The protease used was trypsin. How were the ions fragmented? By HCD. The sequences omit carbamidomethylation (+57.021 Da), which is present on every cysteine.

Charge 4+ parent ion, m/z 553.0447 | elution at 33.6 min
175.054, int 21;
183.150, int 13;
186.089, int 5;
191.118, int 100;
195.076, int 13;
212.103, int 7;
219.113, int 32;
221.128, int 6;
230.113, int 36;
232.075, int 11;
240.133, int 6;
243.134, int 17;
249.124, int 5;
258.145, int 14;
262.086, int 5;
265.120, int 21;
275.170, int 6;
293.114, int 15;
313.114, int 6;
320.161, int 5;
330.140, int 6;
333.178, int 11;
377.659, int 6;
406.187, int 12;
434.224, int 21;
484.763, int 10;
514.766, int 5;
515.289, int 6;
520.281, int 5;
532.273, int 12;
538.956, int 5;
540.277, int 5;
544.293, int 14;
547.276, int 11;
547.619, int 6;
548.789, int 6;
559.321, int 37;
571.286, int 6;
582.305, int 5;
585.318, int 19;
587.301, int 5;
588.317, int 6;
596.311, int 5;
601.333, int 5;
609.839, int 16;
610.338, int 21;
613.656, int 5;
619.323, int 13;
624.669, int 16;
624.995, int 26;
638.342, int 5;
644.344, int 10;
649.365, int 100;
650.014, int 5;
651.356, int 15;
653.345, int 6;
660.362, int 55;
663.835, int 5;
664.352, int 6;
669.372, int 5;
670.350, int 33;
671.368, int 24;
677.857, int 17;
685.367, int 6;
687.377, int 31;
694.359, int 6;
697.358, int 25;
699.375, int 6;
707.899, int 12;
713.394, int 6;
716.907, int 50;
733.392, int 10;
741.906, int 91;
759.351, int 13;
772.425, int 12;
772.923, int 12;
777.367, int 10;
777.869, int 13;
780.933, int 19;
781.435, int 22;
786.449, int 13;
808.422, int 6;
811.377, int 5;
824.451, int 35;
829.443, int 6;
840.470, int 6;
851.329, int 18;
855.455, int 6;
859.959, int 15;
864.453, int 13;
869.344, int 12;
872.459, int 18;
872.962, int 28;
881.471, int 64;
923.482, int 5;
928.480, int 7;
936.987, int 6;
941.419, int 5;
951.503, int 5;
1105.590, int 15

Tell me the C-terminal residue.
Lysine [K].

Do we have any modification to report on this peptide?
Modifications to report: none.

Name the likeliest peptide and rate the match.
- AFTQNSQLTLHQRLHTGEK, probability 99%

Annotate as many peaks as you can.
y3 +GEK (333.178); y4 +T (434.224); y5 +H (571.286); y7 +RL (840.470); y8^2 +Q (484.763); y9 +H (1105.590); y10^2 +L (609.839); y11^2 +T (660.362); y12^2 +L (716.907); y13^2 +Q (780.933); y14^2 +S (824.451); y15^2 +N (881.471); y17^3 +TQ (664.352); b2 +AF (219.113); b3 +T (320.161); y2-18 (258.145); y8-17 (951.503); y9-18^2 (544.293); y10-17^2 (601.333); y11-18^2 (651.356); y12-18^2 (707.899); y13-17^2 (772.425); y15-18^2 (872.459); y15-17^2 (872.962); y16-17^2 (936.987); b7-18 (759.351); a2 (191.118); parent-17^4 (548.789); internal-QNS (330.140); y10^2 iso1 (610.338); y13-17^2 iso1 (772.923); y13^2 iso1 (781.435)

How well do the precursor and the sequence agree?
Compared with the calculated m/z (553.0423), the error amounts to +4.4 ppm.

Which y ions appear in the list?
y3, y4, y5, y7, y8, y9, y10, y11, y12, y13, y14, y15 and y17.

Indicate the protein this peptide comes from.
Zinc finger protein 420 (ZNF420, Q8TAQ5), residues 259 to 277.

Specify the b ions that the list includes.
b2 and b3.